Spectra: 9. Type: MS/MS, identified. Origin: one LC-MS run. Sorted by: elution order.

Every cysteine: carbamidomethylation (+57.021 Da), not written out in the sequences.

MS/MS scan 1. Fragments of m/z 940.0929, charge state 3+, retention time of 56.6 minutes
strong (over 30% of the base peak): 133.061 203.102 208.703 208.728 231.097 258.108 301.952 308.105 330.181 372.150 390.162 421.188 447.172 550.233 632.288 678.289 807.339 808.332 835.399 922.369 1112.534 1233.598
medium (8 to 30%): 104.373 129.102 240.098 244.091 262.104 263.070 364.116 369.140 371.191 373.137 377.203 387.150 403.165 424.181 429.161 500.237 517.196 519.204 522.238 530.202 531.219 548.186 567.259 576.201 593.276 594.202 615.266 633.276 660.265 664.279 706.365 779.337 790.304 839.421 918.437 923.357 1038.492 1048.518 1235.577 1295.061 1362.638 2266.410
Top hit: TETDM[Oxidation]PSYEASKVEGQNVELSETEK selected as M+1
Assignment confidence: highly likely
Peak labels: [(129.10, "y1-H2O"), (203.10, "a2"), (231.10, "b2"), (364.12, "internal TDM[Oxidation]"), (377.20, "y3"), (429.16, "b4-H2O"), (447.17, "b4"), (576.20, "b5-H2O"), (593.28, "y5"), (594.20, "b5"), (706.37, "y6"), (835.40, "y7"), (1048.52, "y9"), (1112.53, "y20++"), (1233.60, "y11"), (1362.64, "y12")]

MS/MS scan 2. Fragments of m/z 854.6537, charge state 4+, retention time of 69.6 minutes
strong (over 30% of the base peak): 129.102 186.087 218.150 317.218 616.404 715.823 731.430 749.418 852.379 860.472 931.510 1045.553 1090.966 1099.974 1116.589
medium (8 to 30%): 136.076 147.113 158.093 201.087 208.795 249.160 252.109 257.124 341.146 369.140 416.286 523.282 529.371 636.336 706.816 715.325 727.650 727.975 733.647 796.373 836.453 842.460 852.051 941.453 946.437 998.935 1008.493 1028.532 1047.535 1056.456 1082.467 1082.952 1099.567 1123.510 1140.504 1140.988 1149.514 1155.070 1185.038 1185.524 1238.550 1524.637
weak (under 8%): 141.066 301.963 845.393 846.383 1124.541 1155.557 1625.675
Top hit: KLGSSYLSGDDDNGDTKQDDSVANAEDSLVVAK selected as M+2
Assignment confidence: almost certain
Peak labels: [(129.10, "y1-H2O"), (136.08, "imm. Y"), (147.11, "y1"), (158.09, "internal AN-CO"), (186.09, "internal AN"), (201.09, "internal AE"), (218.15, "y2"), (257.12, "internal ANA"), (317.22, "y3"), (416.29, "y4"), (523.28, "y10++"), (529.37, "y5"), (616.40, "y6"), (636.34, "b6"), (731.43, "y7"), (733.65, "b21+++"), (749.42, "b7"), (836.45, "b8"), (842.46, "y8-H2O"), (852.05, "b25+++"), (852.38, "b25+++ isotope"), (860.47, "y8"), (931.51, "y9"), (998.94, "b19++"), (1008.49, "b10"), (1028.53, "y10-NH3"), (1045.55, "y10"), (1056.46, "b20++"), (1090.97, "b21-H2O++"), (1099.57, "y11-NH3"), (1099.97, "b21++"), (1116.59, "y11"), (1123.51, "b11"), (1140.50, "b22-H2O++"), (1140.99, "b22-NH3++"), (1149.51, "b22++"), (1185.04, "b23++"), (1238.55, "b12"), (1524.64, "b15"), (1625.68, "b16")]

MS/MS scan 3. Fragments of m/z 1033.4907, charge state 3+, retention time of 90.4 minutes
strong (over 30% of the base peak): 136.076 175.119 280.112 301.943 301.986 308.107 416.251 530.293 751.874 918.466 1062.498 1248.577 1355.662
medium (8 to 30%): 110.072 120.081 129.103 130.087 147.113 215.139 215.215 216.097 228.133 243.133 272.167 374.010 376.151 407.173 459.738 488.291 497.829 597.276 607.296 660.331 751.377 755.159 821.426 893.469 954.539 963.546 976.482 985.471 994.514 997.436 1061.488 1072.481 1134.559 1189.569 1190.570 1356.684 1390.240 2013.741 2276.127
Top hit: ELIHSLEATYM[Oxidation]NDTTLNTDPYQNPTAK selected as M+2
Assignment confidence: highly likely
Peak labels: [(110.07, "imm. H"), (129.10, "y1-H2O"), (130.09, "y1-NH3"), (136.08, "imm. Y"), (147.11, "y1"), (215.14, "a2"), (243.13, "b2"), (376.15, "internal DPY"), (416.25, "y4"), (459.74, "y8++"), (530.29, "y5"), (821.43, "y7"), (893.47, "b8"), (918.47, "y8"), (994.51, "b9"), (1248.58, "y11")]

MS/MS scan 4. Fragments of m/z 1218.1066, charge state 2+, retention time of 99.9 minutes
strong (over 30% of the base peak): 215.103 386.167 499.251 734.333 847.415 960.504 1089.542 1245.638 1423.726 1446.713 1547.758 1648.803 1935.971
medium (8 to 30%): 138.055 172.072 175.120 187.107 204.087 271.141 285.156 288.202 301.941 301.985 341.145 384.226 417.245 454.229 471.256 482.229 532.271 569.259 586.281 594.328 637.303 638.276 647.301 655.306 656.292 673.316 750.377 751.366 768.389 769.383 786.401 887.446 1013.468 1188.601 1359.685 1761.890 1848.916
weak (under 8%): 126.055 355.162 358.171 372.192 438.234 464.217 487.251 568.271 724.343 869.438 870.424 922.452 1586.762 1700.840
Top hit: DVGNISSITTSNGVELLSDDELR selected as M+1
Assignment confidence: almost certain
Peak labels: [(172.07, "internal GN"), (175.12, "y1"), (187.11, "a2"), (215.10, "b2"), (271.14, "internal VGN"), (285.16, "internal GNI"), (288.20, "y2"), (358.17, "a4"), (384.23, "internal VGNI"), (386.17, "b4"), (417.25, "y3"), (471.26, "a5"), (482.23, "b5-NH3"), (499.25, "b5"), (532.27, "y4"), (568.27, "b6-H2O"), (569.26, "b6-NH3"), (586.28, "b6"), (647.30, "y5"), (655.31, "b7-H2O"), (656.29, "b7-NH3"), (673.32, "b7"), (734.33, "y6"), (768.39, "b8-H2O"), (769.38, "b8-NH3"), (786.40, "b8"), (847.42, "y7"), (869.44, "b9-H2O"), (870.42, "b9-NH3"), (887.45, "b9"), (960.50, "y8"), (1089.54, "y9"), (1188.60, "y10"), (1245.64, "y11"), (1359.69, "y12"), (1446.71, "y13"), (1547.76, "y14"), (1648.80, "y15"), (1761.89, "y16"), (1848.92, "y17"), (1935.97, "y18")]

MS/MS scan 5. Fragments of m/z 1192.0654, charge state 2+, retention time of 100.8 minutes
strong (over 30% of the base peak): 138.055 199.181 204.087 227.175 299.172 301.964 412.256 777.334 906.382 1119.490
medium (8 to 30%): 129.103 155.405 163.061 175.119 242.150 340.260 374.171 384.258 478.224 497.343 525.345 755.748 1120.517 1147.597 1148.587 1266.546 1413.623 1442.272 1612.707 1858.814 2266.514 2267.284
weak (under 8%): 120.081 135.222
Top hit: IQGLIMN[Deamidated]QAFFGGVEPSDSESR
Assignment confidence: highly likely
Peak labels: [(120.08, "imm. F"), (175.12, "y1"), (199.18, "internal LI-CO"), (227.18, "internal LI"), (242.15, "b2"), (299.17, "b3"), (374.17, "y3-NH3"), (384.26, "a4"), (412.26, "b4"), (478.22, "y4"), (497.34, "a5"), (525.35, "b5"), (777.33, "y7"), (906.38, "y8"), (1119.49, "y11"), (1266.55, "y12"), (1413.62, "y13"), (1612.71, "y15"), (1858.81, "y17")]

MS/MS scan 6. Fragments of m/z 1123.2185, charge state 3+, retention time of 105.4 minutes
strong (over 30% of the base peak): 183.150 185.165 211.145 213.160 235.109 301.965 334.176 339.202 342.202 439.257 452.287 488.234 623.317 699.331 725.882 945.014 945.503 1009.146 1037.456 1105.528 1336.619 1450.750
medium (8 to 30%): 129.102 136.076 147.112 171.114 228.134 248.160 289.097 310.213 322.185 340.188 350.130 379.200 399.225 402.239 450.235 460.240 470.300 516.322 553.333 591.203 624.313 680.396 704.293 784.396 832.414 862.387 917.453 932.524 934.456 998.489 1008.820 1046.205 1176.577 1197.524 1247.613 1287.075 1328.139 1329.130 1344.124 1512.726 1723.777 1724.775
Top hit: VLEPLGAITSGSQFLEPDGM[Oxidation]FPNHIPNPEDK selected as M+2
Assignment confidence: highly likely
Peak labels: [(129.10, "y1-H2O"), (147.11, "y1"), (185.17, "a2"), (213.16, "b2"), (339.20, "internal PLGA"), (340.19, "internal LEP"), (342.20, "b3"), (439.26, "b4"), (452.29, "internal PLGAI"), (488.23, "y4"), (553.33, "internal PLGAIT"), (680.40, "b7"), (699.33, "y6"), (862.39, "y15++"), (1008.82, "y28+++"), (1009.15, "y28+++ isotope"), (1287.08, "y23++"), (1512.73, "y28++"), (1723.78, "y15"), (1724.78, "y15 isotope")]

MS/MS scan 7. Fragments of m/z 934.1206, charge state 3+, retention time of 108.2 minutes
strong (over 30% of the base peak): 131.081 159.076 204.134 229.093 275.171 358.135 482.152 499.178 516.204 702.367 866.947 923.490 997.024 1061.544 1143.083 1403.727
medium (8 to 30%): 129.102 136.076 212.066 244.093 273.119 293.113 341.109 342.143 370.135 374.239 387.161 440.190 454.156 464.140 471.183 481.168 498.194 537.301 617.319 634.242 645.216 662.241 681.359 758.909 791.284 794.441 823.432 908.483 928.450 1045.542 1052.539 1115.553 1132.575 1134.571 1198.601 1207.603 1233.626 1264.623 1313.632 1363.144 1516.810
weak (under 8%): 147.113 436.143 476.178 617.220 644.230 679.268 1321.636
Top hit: SANNEYEFLSEIGLTSHNLGSYVAGK
Assignment confidence: almost certain
Peak labels: [(129.10, "y1-H2O"), (131.08, "a2"), (136.08, "imm. Y"), (147.11, "y1"), (159.08, "b2"), (204.13, "y2"), (229.09, "internal NN"), (244.09, "internal NE"), (273.12, "b3"), (275.17, "y3"), (293.11, "internal EY"), (358.14, "internal NNE"), (370.14, "b4-NH3"), (374.24, "y4"), (387.16, "b4"), (440.19, "internal TSHN"), (498.19, "b5-H2O"), (499.18, "b5-NH3"), (516.20, "b5"), (537.30, "y5"), (617.32, "y12++"), (662.24, "b6-NH3"), (679.27, "b6"), (681.36, "y7"), (702.37, "y14++"), (758.91, "y15++"), (791.28, "b7-NH3"), (794.44, "y8"), (823.43, "y16++"), (866.95, "y17++"), (908.48, "y9"), (923.49, "y18++"), (928.45, "prec-NH3+++"), (997.02, "y19++"), (1045.54, "y10"), (1052.54, "y20-H2O++"), (1061.54, "y20++"), (1115.55, "y11-NH3"), (1132.58, "y11"), (1134.57, "y21-NH3++"), (1143.08, "y21++"), (1198.60, "y22-H2O++"), (1207.60, "y22++"), (1233.63, "y12"), (1264.62, "y23++"), (1321.64, "y24++"), (1403.73, "y14"), (1516.81, "y15")]

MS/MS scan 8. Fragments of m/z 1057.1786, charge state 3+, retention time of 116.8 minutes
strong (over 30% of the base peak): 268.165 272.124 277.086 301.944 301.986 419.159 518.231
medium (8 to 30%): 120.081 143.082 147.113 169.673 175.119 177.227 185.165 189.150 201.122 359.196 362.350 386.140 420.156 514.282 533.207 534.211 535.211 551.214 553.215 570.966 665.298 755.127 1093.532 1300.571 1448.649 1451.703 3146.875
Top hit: AAEM[Oxidation]VDENTICVAAILGSTLNGEFEDVKR selected as M+1
Assignment confidence: highly likely
Next best: AAEM[Oxidation]VDEN[Deamidated]TICVAAILGSTLNGEFEDVKR [less likely]
The extra dalton could be deamidation or an isotope peak.
Peak labels, taking the likeliest candidate: [(120.08, "imm. F"), (143.08, "b2"), (175.12, "y1"), (272.12, "b3"), (419.16, "b4"), (518.23, "b5"), (1093.53, "y9"), (1451.70, "y13")]

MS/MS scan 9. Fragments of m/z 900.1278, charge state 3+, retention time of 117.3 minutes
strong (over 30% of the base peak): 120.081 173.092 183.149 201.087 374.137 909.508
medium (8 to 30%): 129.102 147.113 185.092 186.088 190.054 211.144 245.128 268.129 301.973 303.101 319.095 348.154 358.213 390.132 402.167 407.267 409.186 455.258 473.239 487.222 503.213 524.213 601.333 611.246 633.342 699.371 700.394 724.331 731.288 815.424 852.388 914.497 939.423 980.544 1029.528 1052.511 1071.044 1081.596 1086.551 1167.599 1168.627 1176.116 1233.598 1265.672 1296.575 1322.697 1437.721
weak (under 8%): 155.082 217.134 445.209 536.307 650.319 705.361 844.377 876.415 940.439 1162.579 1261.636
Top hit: AEFPIFDKVDVN[Deamidated]GPSTAPIYEFLK
Assignment confidence: almost certain
Peak labels: [(120.08, "imm. F"), (129.10, "y1-H2O"), (147.11, "y1"), (155.08, "internal GP"), (173.09, "a2"), (183.15, "internal PI-CO"), (185.09, "internal PS"), (201.09, "b2"), (211.14, "internal PI"), (217.13, "internal FP-CO"), (245.13, "internal FP"), (348.15, "b3"), (358.21, "internal FPI"), (407.27, "y3"), (445.21, "b4"), (455.26, "y7++"), (473.24, "internal PIFD"), (536.31, "y4"), (601.33, "internal PIFDK"), (633.34, "y11++"), (650.32, "internal PIYEF"), (699.37, "y5"), (705.36, "b6"), (909.51, "y7"), (980.54, "y8"), (1071.04, "y19++"), (1081.60, "y9"), (1162.58, "b10"), (1167.60, "y21-NH3++"), (1168.63, "y10"), (1176.12, "y21++"), (1261.64, "b11"), (1265.67, "y11"), (1322.70, "y12"), (1437.72, "y13")]

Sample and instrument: Species sampled: Arabidopsis thaliana. Conditions of this sample: strain: Columbia-0; genotype: wild type. The enzyme used for digestion was trypsin. Run on Q Exactive HF, fragmented with HCD.